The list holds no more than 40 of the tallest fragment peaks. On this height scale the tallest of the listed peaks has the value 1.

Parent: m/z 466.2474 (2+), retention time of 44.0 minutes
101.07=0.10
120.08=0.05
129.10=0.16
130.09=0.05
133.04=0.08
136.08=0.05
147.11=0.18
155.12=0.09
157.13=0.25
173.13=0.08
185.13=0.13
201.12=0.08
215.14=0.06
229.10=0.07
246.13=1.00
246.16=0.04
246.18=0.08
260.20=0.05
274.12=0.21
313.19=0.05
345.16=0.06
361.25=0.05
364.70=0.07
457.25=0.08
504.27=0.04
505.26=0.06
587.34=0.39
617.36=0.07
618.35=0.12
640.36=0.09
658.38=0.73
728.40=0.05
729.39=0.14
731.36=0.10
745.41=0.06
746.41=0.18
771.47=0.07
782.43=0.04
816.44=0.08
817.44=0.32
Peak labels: 129.10 y1-H2O | 130.09 y1-NH3 | 133.04 a1 | 147.11 y1 | 157.13 int(IA-CO) | 185.13 int(IA) | 215.14 int(TL) | 246.13 a2 | 260.20 y2 | 274.12 b2 | 345.16 b3 | 361.25 y3 | 457.25 precursor-H2O++ | 587.34 y5 | 640.36 y6-H2O | 658.38 y6 | 771.47 y7
Matches: {"C(+57.02)IAPETLK": 0.99}
Chemical formula: C40H70N10O13S
Monoisotopic mass: 930.4845 Da
Share of listed intensity explained: 64%
Bond coverage: 6 of 7
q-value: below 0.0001
Protein match: Structural maintenance of chromosomes protein (Smc2, A0A9J7JAN7)
Organism: Cricetulus griseus
Residues the ladder does not order: P4-E5

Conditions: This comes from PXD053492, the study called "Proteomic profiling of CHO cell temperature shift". Species: Cricetulus griseus. Sample conditions: strain: CHO-K1 (monoclonal antibody producing); material: cells; medium: SFM-II; treatment: 37 °C (no shift). The sample was digested using trypsin. Instrument used: Orbitrap Eclipse. Fragmentation used: HCD.